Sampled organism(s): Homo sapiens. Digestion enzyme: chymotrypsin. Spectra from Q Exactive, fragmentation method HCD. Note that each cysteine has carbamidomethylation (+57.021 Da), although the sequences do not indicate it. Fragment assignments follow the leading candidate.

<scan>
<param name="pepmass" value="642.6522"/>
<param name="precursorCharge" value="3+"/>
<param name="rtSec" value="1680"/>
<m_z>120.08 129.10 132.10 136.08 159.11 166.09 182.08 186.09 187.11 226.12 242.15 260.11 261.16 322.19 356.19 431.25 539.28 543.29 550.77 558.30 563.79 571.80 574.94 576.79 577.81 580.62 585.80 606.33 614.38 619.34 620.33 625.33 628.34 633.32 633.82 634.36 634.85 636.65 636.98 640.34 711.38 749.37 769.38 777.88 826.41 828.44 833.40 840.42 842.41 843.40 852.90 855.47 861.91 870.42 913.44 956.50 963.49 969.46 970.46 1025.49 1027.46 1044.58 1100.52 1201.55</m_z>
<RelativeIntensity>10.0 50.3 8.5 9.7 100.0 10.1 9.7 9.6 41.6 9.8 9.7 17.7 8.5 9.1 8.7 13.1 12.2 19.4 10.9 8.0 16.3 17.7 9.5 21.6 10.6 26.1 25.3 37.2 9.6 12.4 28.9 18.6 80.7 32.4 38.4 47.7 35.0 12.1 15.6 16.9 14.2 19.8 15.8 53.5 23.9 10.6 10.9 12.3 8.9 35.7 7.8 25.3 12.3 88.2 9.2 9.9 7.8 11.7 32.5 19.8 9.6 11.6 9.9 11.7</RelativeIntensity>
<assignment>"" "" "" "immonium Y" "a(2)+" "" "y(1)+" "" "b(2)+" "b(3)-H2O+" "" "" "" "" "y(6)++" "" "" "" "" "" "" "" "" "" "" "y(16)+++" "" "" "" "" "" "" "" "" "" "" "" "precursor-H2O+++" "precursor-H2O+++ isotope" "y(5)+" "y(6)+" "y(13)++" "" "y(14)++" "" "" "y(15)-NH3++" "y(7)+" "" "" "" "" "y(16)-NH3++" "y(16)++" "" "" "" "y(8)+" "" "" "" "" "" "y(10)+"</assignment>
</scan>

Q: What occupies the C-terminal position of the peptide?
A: Tyrosine [Y].

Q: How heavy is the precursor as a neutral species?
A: Computed: 1924.935 Da. Method: (m/z − 1.00728) × 3.

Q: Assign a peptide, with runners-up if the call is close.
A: SVGQGPAKTMEEASKRSY (0.99)